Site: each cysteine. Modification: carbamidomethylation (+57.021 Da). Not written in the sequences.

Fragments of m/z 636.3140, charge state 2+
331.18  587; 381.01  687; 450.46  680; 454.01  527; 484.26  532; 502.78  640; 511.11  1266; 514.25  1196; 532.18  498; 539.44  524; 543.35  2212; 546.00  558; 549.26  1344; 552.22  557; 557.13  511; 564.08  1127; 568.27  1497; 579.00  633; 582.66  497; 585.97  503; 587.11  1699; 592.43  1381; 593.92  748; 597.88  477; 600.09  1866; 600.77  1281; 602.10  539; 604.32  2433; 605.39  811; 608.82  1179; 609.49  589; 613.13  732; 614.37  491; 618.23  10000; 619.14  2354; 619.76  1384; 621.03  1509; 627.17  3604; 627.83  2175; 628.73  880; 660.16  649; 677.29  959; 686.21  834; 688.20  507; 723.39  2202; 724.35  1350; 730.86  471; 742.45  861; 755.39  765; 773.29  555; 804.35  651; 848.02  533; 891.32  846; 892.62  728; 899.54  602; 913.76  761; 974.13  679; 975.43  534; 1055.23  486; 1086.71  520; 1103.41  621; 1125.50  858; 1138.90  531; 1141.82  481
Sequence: VSWGGVHPAM[Oxidation]SK
Probability: 99%
Elemental formula: C56H86N16O16S
Precursor error: +0.5 ppm
Matched intensity: 26%
Protein's organism: Ceratopteris richardii
Residues whose order the peaks leave open: G4-V6, P8-A9, M10-S11
Fragment assignments: 381.01 is y3; 532.18 is y5-NH3; 543.35 is y10^2; 549.26 is y5; 568.27 is b6-H2O; 587.11 is y11^2; 627.17 is parent-H2O^2; 686.21 is y6; 723.39 is b7; 724.35 is b7 M+1; 891.32 is b9; 899.54 is y9; 1125.50 is b11

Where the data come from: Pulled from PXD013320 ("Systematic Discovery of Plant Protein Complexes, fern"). The sample material stems from Ceratopteris richardii. Recorded for this sample: run type: fraction series; material: frond extract; extract: native extract, size exclusion chromatography. For digestion, trypsin was used. Which instrument? Orbitrap Fusion. Low-resolution MS/MS; allow 0.5 m/z on fragment masses.